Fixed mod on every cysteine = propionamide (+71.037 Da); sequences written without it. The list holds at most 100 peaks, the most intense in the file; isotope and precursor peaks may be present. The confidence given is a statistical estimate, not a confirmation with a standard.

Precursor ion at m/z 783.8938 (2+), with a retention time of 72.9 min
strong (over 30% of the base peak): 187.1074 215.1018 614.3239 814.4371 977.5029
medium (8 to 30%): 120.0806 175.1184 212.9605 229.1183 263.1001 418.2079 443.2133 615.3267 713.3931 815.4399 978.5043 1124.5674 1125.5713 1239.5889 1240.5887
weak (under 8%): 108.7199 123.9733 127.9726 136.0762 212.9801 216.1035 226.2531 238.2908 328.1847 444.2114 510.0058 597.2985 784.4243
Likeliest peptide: DVLDFYTVPVQDR
Estimated confidence: 99%
Could also be: none
PTMs: none
Calculated mass: 1565.7726 Da
Bond coverage: 9 of 12
Measured neutral mass: 1565.773 Da
Peak assignments: 175.1184 (y1), 418.2079 (y3), 614.3239 (y5), 713.3931 (y6), 814.4371 (y7), 977.5029 (y8), 1124.5674 (y9), 1239.5889 (y10), 215.1018 (b2), 328.1847 (b3), 443.2133 (b4), 597.2985 (y5-NH3), 187.1074 (a2), 229.1183 (LD internal), 263.1001 (DF internal), 120.0806 (Imm-F), 136.0762 (Imm-Y), 216.1035 (b2 M+1), 615.3267 (y5 M+1), 815.4399 (y7 M+1), 978.5043 (y8 M+1), 1125.5713 (y9 M+1), 1240.5887 (y10 M+1)

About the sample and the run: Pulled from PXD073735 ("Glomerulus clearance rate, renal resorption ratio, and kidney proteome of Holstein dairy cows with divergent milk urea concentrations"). In terms of species, the sample is from Bos taurus. Experimental condition: strain: German Holstein; material: kidney cortex and medulla; medium: total mixed ration, 15% crude protein. Proteolytic enzyme: trypsin. The experiment used Q Exactive HF as its mass spectrometer.